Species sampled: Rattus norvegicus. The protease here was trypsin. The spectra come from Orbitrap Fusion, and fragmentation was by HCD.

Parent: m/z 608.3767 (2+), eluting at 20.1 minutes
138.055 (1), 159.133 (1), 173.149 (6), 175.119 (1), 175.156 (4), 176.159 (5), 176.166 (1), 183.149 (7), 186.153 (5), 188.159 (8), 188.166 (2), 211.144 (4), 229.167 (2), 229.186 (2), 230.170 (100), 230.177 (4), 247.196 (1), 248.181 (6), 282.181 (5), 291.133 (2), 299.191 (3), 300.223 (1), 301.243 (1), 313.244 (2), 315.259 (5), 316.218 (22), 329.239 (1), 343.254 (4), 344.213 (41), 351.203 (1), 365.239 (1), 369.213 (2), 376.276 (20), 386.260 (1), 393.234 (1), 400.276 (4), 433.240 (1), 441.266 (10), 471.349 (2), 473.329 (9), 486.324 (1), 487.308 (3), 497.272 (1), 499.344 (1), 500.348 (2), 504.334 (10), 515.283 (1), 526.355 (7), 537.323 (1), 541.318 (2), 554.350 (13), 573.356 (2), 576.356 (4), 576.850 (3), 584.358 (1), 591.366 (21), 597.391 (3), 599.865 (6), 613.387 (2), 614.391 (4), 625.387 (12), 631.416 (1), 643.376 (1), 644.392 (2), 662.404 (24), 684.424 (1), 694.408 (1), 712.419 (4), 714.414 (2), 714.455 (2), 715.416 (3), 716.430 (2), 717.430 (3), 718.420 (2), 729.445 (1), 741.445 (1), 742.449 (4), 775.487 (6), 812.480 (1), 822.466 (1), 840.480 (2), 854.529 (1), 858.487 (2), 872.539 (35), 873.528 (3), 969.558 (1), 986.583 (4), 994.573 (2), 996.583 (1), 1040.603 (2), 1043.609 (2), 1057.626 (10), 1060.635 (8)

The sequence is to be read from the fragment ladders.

With m/z 608.3767 and charge 2+, the precursor has a neutral mass of 1214.739 Da.

y ions, from the C-terminus, starting at water plus a proton (19.018):
y1 376.276: +357.258 = K(+229.16)
y2 504.334: +128.058 = Q
y3 591.366: +87.032 = S
y4 662.404: +71.038 = A
y5 775.487: +113.083 = L/I
y6 872.539: +97.052 = P
Spacing between the final y ion and MH+: 343.21 = N with the terminal +229.16

Starting from a proton (1.007), the b series reads from the N-terminus:
b1 344.213: +343.206 = N with the terminal +229.16
b2 441.266: +97.053 = P
b3 554.350: +113.084 = L/I
b4 625.387: +71.037 = A
b5 712.419: +87.032 = S
b6 840.480: +128.061 = Q
Remainder from the last b ion to MH+ minus water: 357.26 = K(+229.16)

[+229.1629]-NPLASQK[+229.1629], calculated mass 1214.739 Da, is the peptide that was matched. The mass differences alone cannot distinguish L from I.

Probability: 99%
Peak assignments: whole tag 230.17; b_1+ 344.21; y_6+ 872.54; y_4+ 662.40; a_1+ 316.22; y_3+ 591.37; y_1+ 376.28; b_3+ 554.35; b_4+ 625.39; b_2+ 441.27; y_2+ 504.33; a_3+ 526.36; int(PL-CO) 183.15; precursor-NH3++ 599.87; y_5+ 775.49; int(PLA) 282.18; b_5+ 712.42; int(PL) 211.14; y_2-NH3+ 487.31; a_4+ 597.39; y_3-H2O+ 573.36; y_4-H2O+ 644.39; b_6+ 840.48; int(PLAS) 369.21; b_3-NH3+ 537.32; a_6+ 812.48; y_6-H2O+ 854.53; int(PLASQ) 497.27; b_6-H2O+ 822.47; y_2-H2O+ 486.32; a_5+ 684.42; b_5-H2O+ 694.41